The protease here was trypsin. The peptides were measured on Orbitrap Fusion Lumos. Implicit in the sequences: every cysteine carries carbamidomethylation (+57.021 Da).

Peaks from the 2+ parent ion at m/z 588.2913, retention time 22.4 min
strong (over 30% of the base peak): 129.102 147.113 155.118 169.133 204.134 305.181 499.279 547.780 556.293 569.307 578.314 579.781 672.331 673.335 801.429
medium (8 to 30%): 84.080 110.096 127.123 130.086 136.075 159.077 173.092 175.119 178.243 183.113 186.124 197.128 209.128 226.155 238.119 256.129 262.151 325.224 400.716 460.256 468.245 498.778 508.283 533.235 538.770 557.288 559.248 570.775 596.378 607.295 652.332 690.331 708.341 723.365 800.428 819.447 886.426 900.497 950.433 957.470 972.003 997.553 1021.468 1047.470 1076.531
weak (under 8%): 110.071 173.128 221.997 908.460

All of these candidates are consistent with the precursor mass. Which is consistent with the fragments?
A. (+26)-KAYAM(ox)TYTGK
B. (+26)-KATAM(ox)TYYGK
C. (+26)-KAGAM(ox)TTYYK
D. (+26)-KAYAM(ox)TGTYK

Choice A ((+26)-KAYAM(ox)TYTGK). Compare the matched b and y ions: 11 for A, 6 for B, 5 for C and 9 for D.

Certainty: probable, 90%
Matched peaks: 84.080: immonium K-NH3; 127.123: a1; 129.102: y1-H2O; 130.086: y1-NH3; 136.075: immonium Y; 147.113: y1; 155.118: b1; 186.124: y2-H2O; 204.134: y2; 209.128: b2-NH3; 226.155: b2; 305.181: y3; 460.256: b4; 468.245: y4; 556.293: p-CH4SO^2+; 579.781: p-NH3^2+; 607.295: b5; 652.332: y6-CH4SO; 690.331: b6-H2O; 708.341: b6; 723.365: y7-CH4SO; 886.426: y8-CH4SO; 950.433: y8; 957.470: y9-CH4SO; 1021.468: y9